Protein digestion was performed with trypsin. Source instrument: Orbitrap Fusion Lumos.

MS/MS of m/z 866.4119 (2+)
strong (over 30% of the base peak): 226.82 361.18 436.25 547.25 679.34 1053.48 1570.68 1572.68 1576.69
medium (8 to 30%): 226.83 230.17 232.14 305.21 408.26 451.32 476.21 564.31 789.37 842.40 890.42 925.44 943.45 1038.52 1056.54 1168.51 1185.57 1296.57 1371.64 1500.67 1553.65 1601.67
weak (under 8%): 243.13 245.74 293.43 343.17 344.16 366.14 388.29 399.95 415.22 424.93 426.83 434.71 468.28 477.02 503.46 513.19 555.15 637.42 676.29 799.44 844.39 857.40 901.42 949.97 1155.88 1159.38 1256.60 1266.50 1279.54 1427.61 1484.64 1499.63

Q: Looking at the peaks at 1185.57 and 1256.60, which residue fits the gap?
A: Observed 71.03, residue mass 71.04, matched to alanine (A).

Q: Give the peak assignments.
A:
232.14,y2
243.13,LE internal
305.21,whole tag
343.17,y3-18
344.16,y3-17
361.18,y3
408.26,a1
415.22,TLEA internal
436.25,b1
476.21,y4
547.25,y5
564.31,b2
676.29,y6
679.34,b3
789.37,y7
842.40,b4
857.40,p-18^2+
890.42,y8
925.44,b5-18
943.45,b5
1038.52,b6-18
1053.48,y9
1056.54,b6
1168.51,y10
1185.57,b7
1256.60,b8
1279.54,y11-17
1296.57,y11
1371.64,b9
1500.67,b10

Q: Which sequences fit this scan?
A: (tmtpro)-MQDYTLEADEGR - near certain

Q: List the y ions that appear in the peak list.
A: y2, y3, y4, y5, y6, y7, y8, y9, y10 and y11.

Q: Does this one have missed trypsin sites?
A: Missed sites: 0.